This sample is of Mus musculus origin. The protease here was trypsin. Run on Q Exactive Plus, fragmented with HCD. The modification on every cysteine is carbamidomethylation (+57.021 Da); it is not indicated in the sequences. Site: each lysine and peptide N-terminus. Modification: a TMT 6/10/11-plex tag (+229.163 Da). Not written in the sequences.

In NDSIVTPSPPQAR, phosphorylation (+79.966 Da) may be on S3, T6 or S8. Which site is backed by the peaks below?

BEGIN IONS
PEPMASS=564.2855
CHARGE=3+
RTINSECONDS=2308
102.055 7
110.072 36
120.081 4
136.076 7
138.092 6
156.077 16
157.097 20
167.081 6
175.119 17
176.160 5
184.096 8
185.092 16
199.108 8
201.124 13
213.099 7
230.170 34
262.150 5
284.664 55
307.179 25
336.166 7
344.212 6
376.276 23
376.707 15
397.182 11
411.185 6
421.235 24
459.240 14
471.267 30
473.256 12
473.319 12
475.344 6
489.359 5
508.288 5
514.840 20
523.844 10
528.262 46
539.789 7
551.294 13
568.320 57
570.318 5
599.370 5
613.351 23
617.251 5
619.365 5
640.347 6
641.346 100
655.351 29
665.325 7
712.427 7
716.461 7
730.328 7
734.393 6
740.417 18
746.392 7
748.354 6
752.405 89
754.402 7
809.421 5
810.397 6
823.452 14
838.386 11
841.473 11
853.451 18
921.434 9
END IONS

Site = S3; peptide = NDS[+79.9663]IVTPSPPQAR. What is seen for b5 at 838.386 and y8 at 853.451 fits S3 and does not fit T6. When tested against y6 at 655.351, y7 at 752.405 and y8 at 853.451, the placement at S3 holds and the placement at S8 does not.

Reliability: firm
Matched peaks: int. PS-CO (157.097), int. PS-H2O (167.081), y1 (175.119), int. PS (185.092), int. TP (199.108), int. VT (201.124), tag ion (230.170), y5^2 (284.664), b1 (344.212), y7^2 (376.707), b2 (459.240), y4 (471.267), b3-H3PO4 (528.262), y5-NH3 (551.294), y5 (568.320), b4-H3PO4 (641.346), y6 (655.351), y7-H2O (734.393), b5-H3PO4 (740.417), y7 (752.405), a5 (810.397), b5 (838.386), y8 (853.451), b6-H2O (921.434)